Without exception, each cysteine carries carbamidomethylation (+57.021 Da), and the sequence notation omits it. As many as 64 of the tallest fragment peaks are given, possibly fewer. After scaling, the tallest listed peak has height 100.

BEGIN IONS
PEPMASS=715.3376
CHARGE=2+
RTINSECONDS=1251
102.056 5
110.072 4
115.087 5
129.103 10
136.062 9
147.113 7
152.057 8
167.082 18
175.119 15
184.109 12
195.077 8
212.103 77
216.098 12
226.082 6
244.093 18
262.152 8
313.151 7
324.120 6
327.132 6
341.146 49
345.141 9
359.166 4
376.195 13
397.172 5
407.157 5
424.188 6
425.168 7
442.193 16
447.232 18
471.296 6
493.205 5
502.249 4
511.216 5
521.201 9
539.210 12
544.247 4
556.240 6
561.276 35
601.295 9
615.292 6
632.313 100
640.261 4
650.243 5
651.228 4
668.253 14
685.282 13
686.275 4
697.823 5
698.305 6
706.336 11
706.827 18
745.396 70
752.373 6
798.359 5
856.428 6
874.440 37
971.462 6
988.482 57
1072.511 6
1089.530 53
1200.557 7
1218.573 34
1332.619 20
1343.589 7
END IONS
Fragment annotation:
y(1): 175.119
y(2): 262.152
y(3): 376.195
y(4): 447.232
y(5): 561.276
y(6): 632.313
y(7): 745.396
y(8): 874.440
y(9): 988.482
y(10): 1089.530
y(11): 1218.573
y(12): 1332.619
b(2): 212.103
b(3): 341.146
b(4): 442.193
b(5): 556.240
b(6): 685.282
b(7): 798.359
y(3)-NH3: 359.166
y(5)-NH3: 544.247
y(6)-NH3: 615.292
y(8)-H2O: 856.428
y(9)-NH3: 971.462
y(10)-NH3: 1072.511
y(11)-H2O: 1200.557
b(2)-NH3: 195.077
b(3)-NH3: 324.120
b(4)-H2O: 424.188
b(4)-NH3: 425.168
b(5)-NH3: 539.210
b(6)-NH3: 668.253
a(2): 184.109
a(3): 313.151
parent-H2O++: 706.336
parent-NH3++: 706.827
internal TN: 216.098
internal NE-H2O: 226.082
internal NE: 244.093
internal NET-H2O: 327.132
internal NET: 345.141
imm E: 102.056
Possible identities:
1) PNETNEIANANSR: 99%
Calculated monoisotopic mass: 1428.6593 Da | Precursor mass error: +0.9 ppm | Matched intensity: 84% | Bond coverage: 12 of 12 | Species: Homo sapiens | Measured neutral mass: 1428.661 Da | Specificity: one end was not made by the enzyme

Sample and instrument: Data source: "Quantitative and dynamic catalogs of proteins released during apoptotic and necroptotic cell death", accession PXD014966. This one is from Homo sapiens. Recorded for this sample: treatment: vehicle (DMSO); time: 7 h; method: label-free. The peptides result from digestion with trypsin. Fragmentation mode: HCD.